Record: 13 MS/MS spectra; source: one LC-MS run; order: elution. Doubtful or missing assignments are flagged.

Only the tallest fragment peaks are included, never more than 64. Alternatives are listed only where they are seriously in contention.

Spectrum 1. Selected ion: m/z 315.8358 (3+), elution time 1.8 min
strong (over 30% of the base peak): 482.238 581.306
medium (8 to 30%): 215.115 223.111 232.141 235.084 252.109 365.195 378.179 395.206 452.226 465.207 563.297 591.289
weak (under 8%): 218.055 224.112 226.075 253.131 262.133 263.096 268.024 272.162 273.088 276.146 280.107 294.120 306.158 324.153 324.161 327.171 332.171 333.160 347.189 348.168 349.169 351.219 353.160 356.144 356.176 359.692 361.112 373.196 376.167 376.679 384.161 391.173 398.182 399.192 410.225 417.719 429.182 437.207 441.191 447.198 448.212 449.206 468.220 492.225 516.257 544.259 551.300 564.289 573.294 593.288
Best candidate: LNHVSYGR
Confidence: 0.99
Calculated mass: 944.4828 Da
Intensity explained: 59%
Matched peaks: 215.115 is y2-NH3, 232.141 is y2, 252.109 is internal-NH, 276.146 is b5²⁺, 347.189 is b3-H2O, 348.168 is b3-NH3, 349.169 is b6-NH3²⁺, 359.692 is y6²⁺, 365.195 is b3, 378.179 is y3-NH3, 395.206 is y3, 465.207 is y4-NH3, 482.238 is y4, 551.300 is b5, 563.297 is y5-H2O, 564.289 is y5-NH3, 581.306 is y5

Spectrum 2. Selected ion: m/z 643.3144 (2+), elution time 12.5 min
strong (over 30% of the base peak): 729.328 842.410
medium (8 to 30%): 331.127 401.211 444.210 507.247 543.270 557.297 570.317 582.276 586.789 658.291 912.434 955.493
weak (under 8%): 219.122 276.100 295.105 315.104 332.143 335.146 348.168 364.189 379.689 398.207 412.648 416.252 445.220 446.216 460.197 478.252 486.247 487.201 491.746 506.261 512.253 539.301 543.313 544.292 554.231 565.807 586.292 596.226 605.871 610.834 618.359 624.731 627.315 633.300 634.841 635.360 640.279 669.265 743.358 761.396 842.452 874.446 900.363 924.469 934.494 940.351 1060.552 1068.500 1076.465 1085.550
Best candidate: NSELIAN(deam)GSSHR
Confidence: 0.99
Calculated mass: 1284.6058 Da
Intensity explained: 50%
Species: Homo sapiens
Matched peaks: 331.127 is b3, 444.210 is b4, 478.252 is y9²⁺, 486.247 is y4, 543.270 is y5, 557.297 is b5, 586.292 is y11²⁺, 640.279 is y6-H2O, 658.291 is y6, 729.328 is y7, 743.358 is b7, 842.410 is y8, 955.493 is y9

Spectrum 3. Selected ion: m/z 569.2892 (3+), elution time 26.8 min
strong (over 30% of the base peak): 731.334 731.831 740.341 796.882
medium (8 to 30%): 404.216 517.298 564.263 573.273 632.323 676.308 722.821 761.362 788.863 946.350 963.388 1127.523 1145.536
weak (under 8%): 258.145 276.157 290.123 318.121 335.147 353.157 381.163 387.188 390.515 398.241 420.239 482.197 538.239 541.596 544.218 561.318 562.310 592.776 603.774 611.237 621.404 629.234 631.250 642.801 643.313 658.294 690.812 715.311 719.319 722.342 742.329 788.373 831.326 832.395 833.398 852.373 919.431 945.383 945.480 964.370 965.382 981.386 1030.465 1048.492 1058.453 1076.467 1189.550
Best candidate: no reliable match

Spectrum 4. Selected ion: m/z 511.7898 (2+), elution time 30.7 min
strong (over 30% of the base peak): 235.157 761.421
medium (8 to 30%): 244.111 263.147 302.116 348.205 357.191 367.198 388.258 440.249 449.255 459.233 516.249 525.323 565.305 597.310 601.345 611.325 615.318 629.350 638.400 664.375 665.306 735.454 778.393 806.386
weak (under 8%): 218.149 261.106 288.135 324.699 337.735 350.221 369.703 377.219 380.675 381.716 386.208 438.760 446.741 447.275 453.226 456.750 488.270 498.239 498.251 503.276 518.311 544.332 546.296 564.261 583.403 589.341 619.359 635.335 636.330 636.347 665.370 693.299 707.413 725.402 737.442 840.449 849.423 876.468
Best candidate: GFT(-h2o)PLHVAAK
Confidence: 0.85
Calculated mass: 1021.5709 Da
Intensity explained: 15%
Matched peaks: 218.149 is y2, 288.135 is b3, 388.258 is y4, 503.276 is p-NH3²⁺, 525.323 is y5, 635.335 is b6, 638.400 is y6, 735.454 is y7, 876.468 is b9

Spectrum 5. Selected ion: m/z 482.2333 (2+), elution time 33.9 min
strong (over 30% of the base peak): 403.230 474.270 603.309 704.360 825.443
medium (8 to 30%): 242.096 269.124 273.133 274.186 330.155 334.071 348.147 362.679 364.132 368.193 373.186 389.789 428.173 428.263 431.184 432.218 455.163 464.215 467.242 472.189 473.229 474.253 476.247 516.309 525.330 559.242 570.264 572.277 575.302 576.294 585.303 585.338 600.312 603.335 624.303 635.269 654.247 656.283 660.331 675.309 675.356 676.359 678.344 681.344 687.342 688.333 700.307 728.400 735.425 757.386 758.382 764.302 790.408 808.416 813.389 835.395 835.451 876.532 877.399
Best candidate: QMTEAEVR
Confidence: 0.99
Calculated mass: 962.4491 Da
Intensity explained: 33%
Species: Homo sapiens
Matched peaks: 242.096 is b2-H2O, 274.186 is y2, 403.230 is y3, 472.189 is b4-H2O, 473.229 is p-H2O²⁺, 474.270 is y4, 585.303 is y5-H2O, 603.309 is y5, 687.342 is y6-NH3, 704.360 is y6, 835.395 is y7

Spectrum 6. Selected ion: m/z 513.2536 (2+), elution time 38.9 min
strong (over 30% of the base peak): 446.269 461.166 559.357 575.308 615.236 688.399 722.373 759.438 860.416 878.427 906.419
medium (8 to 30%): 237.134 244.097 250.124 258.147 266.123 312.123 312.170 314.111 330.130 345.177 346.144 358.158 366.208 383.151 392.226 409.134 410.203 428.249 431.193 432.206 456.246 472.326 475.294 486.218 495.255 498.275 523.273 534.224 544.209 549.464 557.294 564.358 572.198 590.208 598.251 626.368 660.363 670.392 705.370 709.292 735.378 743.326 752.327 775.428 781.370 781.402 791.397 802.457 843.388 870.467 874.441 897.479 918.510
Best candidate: FSS(-h2o)FEEAVK
Confidence: 0.80
Close rivals: FS(-h2o)SFEEAVK 0.10
Too few site-determining ions to place the modification firmly.
Species: Homo sapiens
Matched peaks (top candidate): 312.123 is internal-EEA-H2O, 330.130 is internal-EEA, 346.144 is internal-S(-h2o)FE, 428.249 is y4-H2O, 446.269 is y4, 557.294 is y5-H2O, 575.308 is y5, 709.292 is b6, 722.373 is y6, 791.397 is y7, 860.416 is y8-H2O, 878.427 is y8

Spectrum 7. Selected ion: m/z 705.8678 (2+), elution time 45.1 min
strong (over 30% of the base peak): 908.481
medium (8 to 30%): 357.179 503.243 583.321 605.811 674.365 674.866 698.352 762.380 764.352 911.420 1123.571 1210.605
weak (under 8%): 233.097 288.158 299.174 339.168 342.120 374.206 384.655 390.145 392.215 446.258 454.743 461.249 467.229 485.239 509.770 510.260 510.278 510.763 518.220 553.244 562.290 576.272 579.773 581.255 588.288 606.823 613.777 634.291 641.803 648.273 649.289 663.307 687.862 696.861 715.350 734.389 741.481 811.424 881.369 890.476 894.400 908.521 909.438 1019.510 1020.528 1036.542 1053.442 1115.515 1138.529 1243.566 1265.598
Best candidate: SLSSQPIDHEGIK
Confidence: 0.99
Calculated mass: 1409.7151 Da
Intensity explained: 56%
Species: Homo sapiens
Matched peaks: 288.158 is b3, 357.179 is b4-H2O, 446.258 is y4, 454.743 is y8²⁺, 485.239 is b5-H2O, 503.243 is b5, 509.770 is y9-H2O²⁺, 510.260 is y9-NH3²⁺, 562.290 is y10²⁺, 576.272 is b11²⁺, 583.321 is y5, 605.811 is y11²⁺, 649.289 is internal-PIDHEG, 696.861 is p-H2O²⁺, 698.352 is y6, 811.424 is y7, 890.476 is y8-H2O, 908.481 is y8, 1019.510 is y9-NH3, 1036.542 is y9, 1123.571 is y10, 1210.605 is y11

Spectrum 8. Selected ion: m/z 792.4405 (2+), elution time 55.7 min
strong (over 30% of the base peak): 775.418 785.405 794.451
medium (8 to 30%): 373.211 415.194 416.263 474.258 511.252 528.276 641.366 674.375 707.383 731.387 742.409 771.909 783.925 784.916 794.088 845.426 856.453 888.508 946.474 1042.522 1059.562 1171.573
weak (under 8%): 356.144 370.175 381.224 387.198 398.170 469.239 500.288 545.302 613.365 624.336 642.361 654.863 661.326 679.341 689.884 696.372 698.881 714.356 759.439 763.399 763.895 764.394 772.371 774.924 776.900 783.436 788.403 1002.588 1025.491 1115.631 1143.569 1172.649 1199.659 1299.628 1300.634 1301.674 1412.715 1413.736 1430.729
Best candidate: GIS(-h2o)QTNLITTVTPEK
Confidence: 0.60
Close rivals: GISQT(-h2o)NLITTVTPEK 0.25
Too few site-determining ions to place the modification firmly.
Species: Homo sapiens
Matched peaks (top candidate): 373.211 is y3, 469.239 is b5, 474.258 is y4, 674.375 is y6, 679.341 is b7-NH3, 696.372 is b7, 698.881 is y13-NH3²⁺, 707.383 is y13²⁺, 775.418 is y7, 783.436 is p-H2O²⁺, 783.925 is p-NH3²⁺, 888.508 is y8, 1115.631 is y10, 1199.659 is y11-NH3, 1413.736 is y13

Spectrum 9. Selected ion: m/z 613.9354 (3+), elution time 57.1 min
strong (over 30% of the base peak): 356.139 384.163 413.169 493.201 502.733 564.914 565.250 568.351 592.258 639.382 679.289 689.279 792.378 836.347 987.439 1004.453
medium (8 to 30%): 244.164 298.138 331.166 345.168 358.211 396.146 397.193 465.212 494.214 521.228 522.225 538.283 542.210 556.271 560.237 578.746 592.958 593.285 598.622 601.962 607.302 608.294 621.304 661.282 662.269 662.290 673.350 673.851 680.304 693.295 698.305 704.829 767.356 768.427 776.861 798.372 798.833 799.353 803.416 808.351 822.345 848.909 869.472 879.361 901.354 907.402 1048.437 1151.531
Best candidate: FPAEDEFPDLSAHNNH
Confidence: 0.99
Calculated mass: 1838.7860 Da
Intensity explained: 54%
Species: Homo sapiens
Matched peaks: 298.138 is internal-PAE, 384.163 is y3, 413.169 is internal-PAED, 494.214 is y9-NH3²⁺, 502.733 is y9²⁺, 521.228 is y4, 542.210 is internal-PAEDE, 560.237 is b5, 564.914 is y15³⁺, 565.250 is y15³⁺+i, 592.258 is y5, 621.304 is internal-PDLSAH, 661.282 is y6-H2O, 662.269 is y6-NH3, 679.289 is y6, 689.279 is b6, 698.305 is y12²⁺, 792.378 is y7, 808.351 is a7, 836.347 is b7, 907.402 is y8, 987.439 is y9-NH3, 1004.453 is y9, 1048.437 is b9, 1151.531 is y10

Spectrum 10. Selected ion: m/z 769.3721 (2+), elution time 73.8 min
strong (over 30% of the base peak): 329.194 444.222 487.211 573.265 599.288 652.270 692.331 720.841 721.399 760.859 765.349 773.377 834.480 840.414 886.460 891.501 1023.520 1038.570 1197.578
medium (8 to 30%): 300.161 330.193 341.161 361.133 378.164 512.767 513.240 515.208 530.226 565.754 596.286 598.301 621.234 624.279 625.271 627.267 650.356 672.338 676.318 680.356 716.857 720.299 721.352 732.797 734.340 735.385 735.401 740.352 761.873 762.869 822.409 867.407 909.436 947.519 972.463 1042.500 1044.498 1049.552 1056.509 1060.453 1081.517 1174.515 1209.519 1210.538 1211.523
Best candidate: PGWC(pam)HLTVEDGPR
Confidence: 0.99
Calculated mass: 1536.7143 Da
Intensity explained: 48%
Species: Homo sapiens
Matched peaks: 329.194 is y3, 341.161 is b3, 361.133 is internal-WC(pam), 444.222 is y4, 487.211 is a4, 515.208 is b4, 573.265 is y5, 599.288 is y10²⁺, 652.270 is b5, 672.338 is y6, 692.331 is y11²⁺, 720.841 is y12²⁺, 760.859 is p-NH3²⁺, 765.349 is b6, 773.377 is y7, 886.460 is y8, 1023.520 is y9, 1197.578 is y10, 1209.519 is b10

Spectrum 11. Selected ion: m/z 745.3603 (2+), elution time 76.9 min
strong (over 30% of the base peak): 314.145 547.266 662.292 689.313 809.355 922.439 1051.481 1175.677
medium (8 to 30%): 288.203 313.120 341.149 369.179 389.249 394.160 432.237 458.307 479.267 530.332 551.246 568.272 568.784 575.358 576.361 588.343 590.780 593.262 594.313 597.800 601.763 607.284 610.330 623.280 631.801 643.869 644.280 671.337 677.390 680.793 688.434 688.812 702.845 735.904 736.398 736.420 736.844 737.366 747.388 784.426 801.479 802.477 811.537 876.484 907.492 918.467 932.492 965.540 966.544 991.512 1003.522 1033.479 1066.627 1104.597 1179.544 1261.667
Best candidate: LNT(-h2o)QEIFDDWAR
Confidence: 0.90
Calculated mass: 1488.6997 Da
Intensity explained: 43%
Species: Homo sapiens
Matched peaks: 432.237 is y3, 547.266 is y4, 551.246 is b5-NH3, 568.272 is b5, 623.280 is y10-NH3²⁺, 631.801 is y10²⁺, 644.280 is y5-H2O, 662.292 is y5, 688.812 is y11²⁺, 689.313 is y11²⁺+i, 736.844 is p-NH3²⁺, 809.355 is y6, 922.439 is y7, 1033.479 is y8-H2O, 1051.481 is y8, 1179.544 is y9

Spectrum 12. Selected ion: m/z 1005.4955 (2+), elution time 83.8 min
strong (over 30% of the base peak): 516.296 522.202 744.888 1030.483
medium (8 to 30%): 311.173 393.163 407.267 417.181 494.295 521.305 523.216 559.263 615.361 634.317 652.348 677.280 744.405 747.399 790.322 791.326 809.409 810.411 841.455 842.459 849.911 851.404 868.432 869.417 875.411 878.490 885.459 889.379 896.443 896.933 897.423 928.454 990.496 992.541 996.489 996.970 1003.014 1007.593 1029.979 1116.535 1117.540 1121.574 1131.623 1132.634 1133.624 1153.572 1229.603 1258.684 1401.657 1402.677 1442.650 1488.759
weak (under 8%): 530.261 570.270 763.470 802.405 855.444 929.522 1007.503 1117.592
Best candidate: AFC(pam)EPGNVENN(deam)GVLSFIK
Confidence: 0.95
Calculated mass: 2008.9564 Da
Intensity explained: 27%
Species: Homo sapiens
Matched peaks: 393.163 is b3, 407.267 is y3, 494.295 is y4, 522.202 is b4, 744.888 is y14²⁺, 763.470 is y7, 790.322 is b7, 809.409 is y15²⁺, 878.490 is y8, 889.379 is b8, 896.443 is y16²⁺, 992.541 is y9, 996.489 is p-H2O²⁺, 996.970 is p-NH3²⁺, 1121.574 is y10, 1488.759 is y14

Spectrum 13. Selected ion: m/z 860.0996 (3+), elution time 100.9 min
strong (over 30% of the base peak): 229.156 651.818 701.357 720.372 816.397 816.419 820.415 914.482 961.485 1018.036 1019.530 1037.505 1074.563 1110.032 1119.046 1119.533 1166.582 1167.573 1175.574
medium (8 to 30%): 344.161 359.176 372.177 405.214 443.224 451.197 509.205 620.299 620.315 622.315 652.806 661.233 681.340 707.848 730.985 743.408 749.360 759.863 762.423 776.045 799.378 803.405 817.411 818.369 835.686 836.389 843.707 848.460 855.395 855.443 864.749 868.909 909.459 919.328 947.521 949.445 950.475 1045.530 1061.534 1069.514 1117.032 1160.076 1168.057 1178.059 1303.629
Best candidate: KVEETDIVMQEVETVSQQYLPL
Confidence: 0.90
Calculated mass: 2577.2884 Da
Intensity explained: 39%
Species: Homo sapiens
Matched peaks: 229.156 is y2, 344.161 is internal-SQQ, 359.176 is internal-VMQ, 405.214 is internal-QYL, 443.224 is internal-VSQQ, 651.818 is b11²⁺, 701.357 is b12²⁺, 816.397 is b14²⁺, 817.411 is y21³⁺, 848.460 is y7, 909.459 is b16²⁺, 914.482 is b8, 947.521 is y8, 1037.505 is b18²⁺, 1045.530 is b9, 1110.032 is b19-H2O²⁺, 1119.046 is b19²⁺, 1166.582 is b20-H2O²⁺, 1175.574 is b20²⁺

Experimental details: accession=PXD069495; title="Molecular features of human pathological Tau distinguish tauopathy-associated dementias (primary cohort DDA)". In terms of species, the sample is from Homo sapiens. The sample: material: cerebral cortex; clinical group: chronic traumatic encephalopathy; extract: sarkosyl-insoluble fraction. Proteolysis was carried out with trypsin. Acquisition was done on timsTOF Pro.